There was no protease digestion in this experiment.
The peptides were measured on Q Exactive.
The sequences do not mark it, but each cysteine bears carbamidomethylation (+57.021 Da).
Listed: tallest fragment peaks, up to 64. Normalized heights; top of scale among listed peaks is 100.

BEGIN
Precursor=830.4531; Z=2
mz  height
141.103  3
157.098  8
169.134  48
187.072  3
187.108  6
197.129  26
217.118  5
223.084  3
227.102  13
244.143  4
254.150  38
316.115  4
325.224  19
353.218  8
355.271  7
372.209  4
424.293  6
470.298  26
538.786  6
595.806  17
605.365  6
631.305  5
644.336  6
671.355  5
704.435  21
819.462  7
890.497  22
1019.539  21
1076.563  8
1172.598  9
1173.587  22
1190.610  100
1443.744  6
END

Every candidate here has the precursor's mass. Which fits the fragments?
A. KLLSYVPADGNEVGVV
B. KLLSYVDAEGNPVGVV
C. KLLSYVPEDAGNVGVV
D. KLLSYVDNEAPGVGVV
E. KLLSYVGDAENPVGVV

B, which is KLLSYVDAEGNPVGVV. How many b and y ions match? 5 for A, 13 for B, 5 for C, 6 for D and 10 for E.

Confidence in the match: almost certain, 99%
Assigned peaks: 157.098: internal-VG, 169.134: internal-PV-CO, 187.072: internal-DA, 197.129: internal-PV, 254.150: internal-PVG, 316.115: internal-DAE, 353.218: internal-PVGV, 355.271: b3, 424.293: b4-H2O, 470.298: y5, 538.786: b10++, 595.806: b11++, 605.365: b5, 644.336: b12++, 704.435: b6, 819.462: b7, 890.497: b8, 1019.539: b9, 1076.563: b10, 1172.598: b11-H2O, 1173.587: b11-NH3, 1190.610: b11, 1443.744: b14